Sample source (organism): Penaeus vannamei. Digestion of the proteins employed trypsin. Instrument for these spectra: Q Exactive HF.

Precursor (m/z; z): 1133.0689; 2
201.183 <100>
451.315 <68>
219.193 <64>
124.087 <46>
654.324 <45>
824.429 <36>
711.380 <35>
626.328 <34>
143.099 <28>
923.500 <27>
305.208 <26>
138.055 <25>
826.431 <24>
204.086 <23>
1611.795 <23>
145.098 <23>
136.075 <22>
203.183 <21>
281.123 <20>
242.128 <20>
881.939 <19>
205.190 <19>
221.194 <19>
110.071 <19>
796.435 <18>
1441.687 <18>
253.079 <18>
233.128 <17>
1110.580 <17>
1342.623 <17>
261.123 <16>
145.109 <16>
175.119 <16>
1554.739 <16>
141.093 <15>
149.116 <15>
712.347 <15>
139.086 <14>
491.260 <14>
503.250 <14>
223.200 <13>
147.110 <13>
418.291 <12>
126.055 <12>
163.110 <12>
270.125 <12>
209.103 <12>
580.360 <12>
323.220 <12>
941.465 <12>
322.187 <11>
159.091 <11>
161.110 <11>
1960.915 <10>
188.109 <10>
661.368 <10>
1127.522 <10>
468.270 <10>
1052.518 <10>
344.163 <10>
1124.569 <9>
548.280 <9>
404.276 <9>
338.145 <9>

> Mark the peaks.
110.071 is immonium H; 136.075 is immonium Y; 159.091 is immonium W; 233.128 is a2; 261.123 is b2; 451.315 is y1; 503.250 is b4; 580.360 is y2; 654.324 is b11-NH3^2; 826.431 is y4; 881.939 is y12^2; 923.500 is b8; 941.465 is y5; 1127.522 is y6; 1342.623 is y8; 1554.739 is b13

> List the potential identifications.
- YPIEHGIITNWDDMEK[iTRAQ8plex] (0.99)

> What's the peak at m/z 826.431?
Assignment for m/z 826.431: y4, i.e. the last 4 residues (DMEK), charge 1+.

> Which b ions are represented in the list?
b2, b4, b8 and b13.